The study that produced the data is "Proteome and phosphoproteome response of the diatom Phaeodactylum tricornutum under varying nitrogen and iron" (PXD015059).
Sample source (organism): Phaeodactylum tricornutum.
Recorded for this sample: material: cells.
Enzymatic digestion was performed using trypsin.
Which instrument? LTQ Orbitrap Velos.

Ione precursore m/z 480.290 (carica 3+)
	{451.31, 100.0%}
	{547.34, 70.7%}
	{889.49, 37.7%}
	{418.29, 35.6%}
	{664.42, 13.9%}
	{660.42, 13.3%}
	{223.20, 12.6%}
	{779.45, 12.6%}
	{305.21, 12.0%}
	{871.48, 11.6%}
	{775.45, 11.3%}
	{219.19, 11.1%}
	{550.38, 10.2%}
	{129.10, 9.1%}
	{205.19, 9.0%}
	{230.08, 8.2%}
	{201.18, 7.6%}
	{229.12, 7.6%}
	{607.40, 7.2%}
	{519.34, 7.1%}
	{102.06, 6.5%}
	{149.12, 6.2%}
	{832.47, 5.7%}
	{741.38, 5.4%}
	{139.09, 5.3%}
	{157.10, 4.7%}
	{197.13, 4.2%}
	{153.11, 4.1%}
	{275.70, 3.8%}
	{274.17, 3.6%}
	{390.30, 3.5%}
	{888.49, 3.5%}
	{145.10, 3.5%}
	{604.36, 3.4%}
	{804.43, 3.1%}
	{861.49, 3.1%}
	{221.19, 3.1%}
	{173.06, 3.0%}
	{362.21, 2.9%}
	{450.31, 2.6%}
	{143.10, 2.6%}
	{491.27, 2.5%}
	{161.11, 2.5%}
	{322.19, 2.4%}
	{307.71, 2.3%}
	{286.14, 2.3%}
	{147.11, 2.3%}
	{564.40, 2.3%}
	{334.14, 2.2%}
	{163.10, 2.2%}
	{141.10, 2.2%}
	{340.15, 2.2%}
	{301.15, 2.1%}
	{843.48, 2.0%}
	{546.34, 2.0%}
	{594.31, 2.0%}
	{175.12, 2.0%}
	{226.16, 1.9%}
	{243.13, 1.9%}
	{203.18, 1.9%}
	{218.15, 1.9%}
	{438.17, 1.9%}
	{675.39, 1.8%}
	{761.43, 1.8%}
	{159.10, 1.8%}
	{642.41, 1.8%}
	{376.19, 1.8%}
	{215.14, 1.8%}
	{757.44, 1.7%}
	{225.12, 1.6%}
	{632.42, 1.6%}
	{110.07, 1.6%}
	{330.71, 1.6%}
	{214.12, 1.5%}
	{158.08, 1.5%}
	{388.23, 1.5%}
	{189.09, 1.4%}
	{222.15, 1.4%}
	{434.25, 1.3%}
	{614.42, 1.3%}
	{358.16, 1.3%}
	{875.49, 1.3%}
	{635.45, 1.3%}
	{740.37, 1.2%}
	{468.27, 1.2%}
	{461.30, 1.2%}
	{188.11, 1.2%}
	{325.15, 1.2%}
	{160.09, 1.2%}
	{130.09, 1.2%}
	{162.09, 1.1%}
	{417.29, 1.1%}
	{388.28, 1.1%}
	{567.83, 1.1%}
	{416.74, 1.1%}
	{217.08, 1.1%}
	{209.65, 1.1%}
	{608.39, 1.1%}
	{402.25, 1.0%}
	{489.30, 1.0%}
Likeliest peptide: [+304.2054]-LEIDGGVK[+304.2054]
Reliability: good, 90%
Alternatives: n/a
Chemical formula: C50[13C]14H111N15[15N]2O19
Calculated monoisotopic mass: 1437.8653 Da
Backbone bonds with an ion: 7 of 7
Organism: Phaeodactylum tricornutum
Order not fixed by the main ion series: none
What each peak is: y1+ at 451.31 | b2+ at 547.34 | b6+ at 889.49 | b1+ at 418.29 | y4+ at 664.42 | b3+ at 660.42 | y5+ at 779.45 | intact tag at 305.21 | b6-H2O+ at 871.48 | b4+ at 775.45 | y2+ at 550.38 | int(GV-CO) at 129.10 | int(DGG) at 230.08 | int(ID) at 229.12 | y3+ at 607.40 | a2+ at 519.34 | immonium E at 102.06 | b5+ at 832.47 | int(GV) at 157.10 | y2++ at 275.70 | a1+ at 390.30 | a6+ at 861.49 | int(DG) at 173.06 | int(IDG) at 286.14 | int(EID-H2O) at 340.15 | y1++ at 226.16 | int(EI) at 243.13 | y5-H2O+ at 761.43 | b3-H2O+ at 642.41 | int(EI-CO) at 215.14 | b4-H2O+ at 757.44 | int(EI-H2O) at 225.12 | a3+ at 632.42 | int(GGV) at 214.12 | int(EID) at 358.16